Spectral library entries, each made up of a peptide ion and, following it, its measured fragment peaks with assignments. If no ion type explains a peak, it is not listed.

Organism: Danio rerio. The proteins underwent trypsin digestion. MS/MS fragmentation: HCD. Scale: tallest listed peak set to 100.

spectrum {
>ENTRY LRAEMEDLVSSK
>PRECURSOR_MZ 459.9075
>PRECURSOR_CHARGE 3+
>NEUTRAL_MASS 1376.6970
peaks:
Peak: 147.113 / 51 <y_1>
Peak: 187.109 / 8 <int(VS)>
Peak: 201.124 / 18 <int(DL-CO)>
Peak: 216.135 / 18 <y_2-H2O>
Peak: 227.067 / 7 <int(ED-H2O)>
Peak: 229.118 / 14 <int(DL)>
Peak: 234.146 / 70 <y_2>
Peak: 245.078 / 6 <int(ED)>
Peak: 253.167 / 16 <b_2-NH3>
Peak: 261.091 / 5 <int(EM)>
Peak: 270.194 / 8 <b_2>
Peak: 303.167 / 6 <y_3-H2O>
Peak: 321.178 / 91 <y_3>
Peak: 328.188 / 7 <int(DLV)>
Peak: 402.236 / 7 <y_4-H2O>
Peak: 420.247 / 60 <y_4>
Peak: 442.278 / 25 <a_4>
Peak: 470.273 / 100 <b_4>
Peak: 533.331 / 19 <y_5>
Peak: 573.321 / 21 <a_5>
Peak: 583.305 / 5 <b_5-H2O>
Peak: 601.314 / 61 <b_5>
Peak: 648.358 / 38 <y_6>
Peak: 702.361 / 13 <a_6>
Peak: 730.356 / 18 <b_6>
Peak: 759.389 / 12 <y_7-H2O>
Peak: 777.404 / 12 <y_7>
Peak: 827.373 / 13 <b_7-H2O>
Peak: 845.384 / 85 <b_7>
Peak: 958.468 / 12 <b_8>
}
Confidence: 0.99